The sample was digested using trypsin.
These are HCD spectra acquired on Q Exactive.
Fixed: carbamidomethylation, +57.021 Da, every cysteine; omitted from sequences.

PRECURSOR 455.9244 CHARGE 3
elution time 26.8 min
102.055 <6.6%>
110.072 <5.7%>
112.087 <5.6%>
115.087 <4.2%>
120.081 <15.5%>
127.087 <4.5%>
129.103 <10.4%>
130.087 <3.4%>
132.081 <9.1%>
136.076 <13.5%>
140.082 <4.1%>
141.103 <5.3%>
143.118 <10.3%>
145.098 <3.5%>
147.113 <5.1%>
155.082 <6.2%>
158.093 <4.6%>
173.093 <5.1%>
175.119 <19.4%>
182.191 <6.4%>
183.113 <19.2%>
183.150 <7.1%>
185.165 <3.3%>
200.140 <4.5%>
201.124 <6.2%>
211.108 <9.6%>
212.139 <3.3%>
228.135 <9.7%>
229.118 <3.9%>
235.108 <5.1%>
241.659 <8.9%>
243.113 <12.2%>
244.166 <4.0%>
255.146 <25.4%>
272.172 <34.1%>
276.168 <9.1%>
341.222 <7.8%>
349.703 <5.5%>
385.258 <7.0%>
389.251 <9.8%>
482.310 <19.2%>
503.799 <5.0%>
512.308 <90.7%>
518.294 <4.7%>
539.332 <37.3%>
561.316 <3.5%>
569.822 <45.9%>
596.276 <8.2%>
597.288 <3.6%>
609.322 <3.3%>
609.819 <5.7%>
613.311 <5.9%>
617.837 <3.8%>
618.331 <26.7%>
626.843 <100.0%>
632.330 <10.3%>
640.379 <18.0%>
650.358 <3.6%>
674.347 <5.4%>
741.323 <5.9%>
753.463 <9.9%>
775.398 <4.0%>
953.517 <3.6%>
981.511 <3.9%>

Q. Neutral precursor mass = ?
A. Result 1364.751 Da; calc: (m/z − 1.00728) × 3.

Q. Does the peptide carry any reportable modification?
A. No reportable modification.

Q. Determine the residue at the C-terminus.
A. R (arginine).

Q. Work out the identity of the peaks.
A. 626.843 y11^2, 512.308 y9^2, 569.822 y10^2, 539.332 y5, 272.172 y2, 618.331 y11-17^2, 255.146 y2-17, 175.119 y1, 482.310 y4, 640.379 y6, 753.463 y7, 228.135 b2, 211.108 b2-17, 241.659 y4^2, 596.276 b5-17, 385.258 y3, 155.082 internal GP, 613.311 b5, 112.087 Imm-R-17, 503.799 y9-17^2, 158.093 y1-17, 127.087 internal GP-28, 200.140 a2, 981.511 b9, 617.837 y11-18^2, 953.517 a9

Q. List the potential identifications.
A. LNDNRLTGPIPR, almost certain, 99%